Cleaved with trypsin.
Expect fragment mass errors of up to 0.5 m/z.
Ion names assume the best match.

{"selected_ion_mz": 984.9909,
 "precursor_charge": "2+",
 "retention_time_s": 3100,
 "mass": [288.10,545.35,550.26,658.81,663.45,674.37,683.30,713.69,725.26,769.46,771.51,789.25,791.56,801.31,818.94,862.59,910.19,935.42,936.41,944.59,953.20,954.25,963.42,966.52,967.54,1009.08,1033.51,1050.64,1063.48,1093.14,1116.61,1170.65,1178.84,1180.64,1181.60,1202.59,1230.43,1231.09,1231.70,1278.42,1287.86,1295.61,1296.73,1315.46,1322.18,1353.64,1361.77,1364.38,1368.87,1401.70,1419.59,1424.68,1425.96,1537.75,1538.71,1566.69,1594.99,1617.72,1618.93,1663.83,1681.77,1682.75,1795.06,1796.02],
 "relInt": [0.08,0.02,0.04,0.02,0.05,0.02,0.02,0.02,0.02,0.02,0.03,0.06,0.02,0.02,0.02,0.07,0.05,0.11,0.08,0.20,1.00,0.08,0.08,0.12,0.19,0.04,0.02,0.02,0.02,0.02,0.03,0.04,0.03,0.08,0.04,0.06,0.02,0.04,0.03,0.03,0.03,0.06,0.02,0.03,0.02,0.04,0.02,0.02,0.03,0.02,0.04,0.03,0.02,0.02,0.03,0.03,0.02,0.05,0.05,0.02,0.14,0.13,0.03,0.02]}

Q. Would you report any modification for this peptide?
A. Yes: oxidation on M8.

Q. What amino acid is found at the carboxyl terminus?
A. The residue is arginine (R).

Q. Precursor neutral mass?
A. Neutral mass = 2 × (m/z − 1.00728) = 1967.967 Da.

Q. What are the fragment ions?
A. 288.10 -> y2, 545.35 -> b5, 550.26 -> y4, 663.45 -> y5, 674.37 -> b6, 769.46 -> y12(2+), 789.25 -> b7, 791.56 -> y6, 936.41 -> b8, 1033.51 -> y8, 1180.64 -> y9, 1181.60 -> y9 iso1, 1295.61 -> y10, 1296.73 -> y10 iso1, 1401.70 -> b12-H2O, 1419.59 -> b12, 1424.68 -> y11, 1537.75 -> y12, 1538.71 -> a13, 1566.69 -> b13, 1663.83 -> b14-H2O, 1681.77 -> b14, 1682.75 -> b14 iso1

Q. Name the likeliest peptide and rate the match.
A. SSKELEDM(ox)NQKLFDLR
Confidence in the match: secure
Also possible: n/a

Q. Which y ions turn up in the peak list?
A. y2, y4, y5, y6, y8, y9, y10, y11 and y12.

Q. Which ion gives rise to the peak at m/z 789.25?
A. The ion observed at m/z 789.25 is b7. It represents the first 7 residues (SSKELED), charge 1+.

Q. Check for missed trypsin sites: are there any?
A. Yes; the enzyme missed 2, after K3 and K11.